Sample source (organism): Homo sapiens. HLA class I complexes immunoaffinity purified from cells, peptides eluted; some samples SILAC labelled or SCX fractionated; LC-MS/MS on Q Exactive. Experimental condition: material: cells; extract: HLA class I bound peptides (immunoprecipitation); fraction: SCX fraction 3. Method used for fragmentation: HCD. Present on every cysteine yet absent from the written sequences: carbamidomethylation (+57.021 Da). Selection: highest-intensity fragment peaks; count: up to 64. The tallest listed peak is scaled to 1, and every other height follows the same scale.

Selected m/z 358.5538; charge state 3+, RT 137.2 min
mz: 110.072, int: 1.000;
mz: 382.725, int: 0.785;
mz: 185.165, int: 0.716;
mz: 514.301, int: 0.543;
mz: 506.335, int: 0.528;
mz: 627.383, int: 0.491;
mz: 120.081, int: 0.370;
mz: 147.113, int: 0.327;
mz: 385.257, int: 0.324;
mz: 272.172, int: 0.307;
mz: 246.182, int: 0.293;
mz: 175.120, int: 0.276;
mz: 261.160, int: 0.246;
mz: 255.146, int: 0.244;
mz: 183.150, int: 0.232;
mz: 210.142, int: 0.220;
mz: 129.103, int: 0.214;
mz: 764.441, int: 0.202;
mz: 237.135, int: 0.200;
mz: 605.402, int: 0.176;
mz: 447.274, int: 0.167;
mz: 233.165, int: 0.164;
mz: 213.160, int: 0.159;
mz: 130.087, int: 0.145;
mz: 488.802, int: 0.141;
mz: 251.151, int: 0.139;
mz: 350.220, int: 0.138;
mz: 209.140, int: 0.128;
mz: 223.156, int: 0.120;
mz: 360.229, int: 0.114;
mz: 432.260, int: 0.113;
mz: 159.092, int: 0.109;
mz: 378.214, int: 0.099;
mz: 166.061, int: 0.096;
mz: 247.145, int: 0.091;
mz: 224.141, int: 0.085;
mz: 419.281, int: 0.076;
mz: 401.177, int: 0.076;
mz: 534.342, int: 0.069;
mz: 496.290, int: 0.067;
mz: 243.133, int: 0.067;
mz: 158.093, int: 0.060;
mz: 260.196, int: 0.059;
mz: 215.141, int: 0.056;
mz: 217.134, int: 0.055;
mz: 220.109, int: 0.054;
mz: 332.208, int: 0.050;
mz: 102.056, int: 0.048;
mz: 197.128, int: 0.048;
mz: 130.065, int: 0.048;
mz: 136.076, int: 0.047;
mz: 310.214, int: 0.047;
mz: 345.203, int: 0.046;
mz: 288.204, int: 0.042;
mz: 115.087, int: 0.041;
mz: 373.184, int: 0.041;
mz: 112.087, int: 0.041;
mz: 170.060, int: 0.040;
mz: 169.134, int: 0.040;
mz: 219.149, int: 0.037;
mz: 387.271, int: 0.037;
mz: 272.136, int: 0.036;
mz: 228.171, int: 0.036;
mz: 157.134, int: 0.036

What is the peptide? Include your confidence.
1) PLVHLQ(+0.98)LPR (0.99)

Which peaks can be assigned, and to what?
175.120 y1; 272.172 y2; 385.257 y3; 514.301 y4; 627.383 y5; 764.441 y6; 382.725 y6^2; 432.260 y7^2; 488.802 y8^2; 310.214 b3; 447.274 b4; 224.141 b4^2; 345.203 b6^2; 158.093 y1-NH3; 255.146 y2-NH3; 496.290 y4-H2O; 183.150 a2; 419.281 a4; 185.165 internal LV-CO; 209.140 internal VH-CO; 213.160 internal LV; 215.141 internal LQ(+0.98)-CO; 223.156 internal HL-CO; 237.135 internal VH; 243.133 internal LQ(+0.98); 251.151 internal HL; 350.220 internal LVH; 110.072 imm H; 112.087 imm R-NH3

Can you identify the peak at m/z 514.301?
m/z 514.301 is identified as y4, representing the last 4 residues (QLPR), charge 1+.

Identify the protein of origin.
TBC1 domain family member 23 (TBC1D23, Q9NUY8), residues 134 to 142.

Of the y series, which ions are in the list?
y1, y2, y3, y4, y5, y6, y7 and y8.

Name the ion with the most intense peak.
m/z 110.072 is labelled imm H, which refers to the immonium ion of histidine.